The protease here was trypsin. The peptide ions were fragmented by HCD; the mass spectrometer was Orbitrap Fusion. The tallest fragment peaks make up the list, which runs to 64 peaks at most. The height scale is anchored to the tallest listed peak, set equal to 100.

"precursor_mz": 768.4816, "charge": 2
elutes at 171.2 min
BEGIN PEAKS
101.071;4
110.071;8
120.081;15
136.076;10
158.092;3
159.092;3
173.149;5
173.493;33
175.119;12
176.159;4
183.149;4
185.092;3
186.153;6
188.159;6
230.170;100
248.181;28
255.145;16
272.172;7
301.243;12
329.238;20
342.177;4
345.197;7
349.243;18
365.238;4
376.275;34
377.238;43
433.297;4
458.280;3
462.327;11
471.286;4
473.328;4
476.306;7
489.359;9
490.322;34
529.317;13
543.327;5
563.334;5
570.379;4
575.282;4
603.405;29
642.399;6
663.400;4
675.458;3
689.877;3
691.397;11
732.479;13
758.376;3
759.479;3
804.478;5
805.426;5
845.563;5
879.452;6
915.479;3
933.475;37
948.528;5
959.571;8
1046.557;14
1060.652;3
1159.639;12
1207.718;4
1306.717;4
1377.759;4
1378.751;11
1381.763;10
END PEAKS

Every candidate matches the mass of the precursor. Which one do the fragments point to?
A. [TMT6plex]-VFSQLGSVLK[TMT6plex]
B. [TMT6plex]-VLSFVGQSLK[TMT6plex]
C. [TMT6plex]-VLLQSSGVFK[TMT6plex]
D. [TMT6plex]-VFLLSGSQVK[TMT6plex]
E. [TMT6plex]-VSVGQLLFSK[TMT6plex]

A fits best.

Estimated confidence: 99%
What each peak is: Imm-Q 101.07, Imm-F 120.08, cleaved tag 230.17, a1 301.24, b1 329.24, y1 376.28, b2 476.31, y2 489.36, b3 563.33, a4 663.40, y4 675.46, b4 691.40, y5 732.48, precursor-18^2 759.48, b5 804.48, y6 845.56, b7 948.53, y8 1060.65, y9 1207.72
Looks chimeric with: [TMT6plex]-FILPSTAFASPR, charge 2, m/z 768.44; its peaks: y1 175.12, y2 272.17, b2 490.32, b3 603.41, y9 933.48, b7 959.57, y10 1046.56, y11 1159.64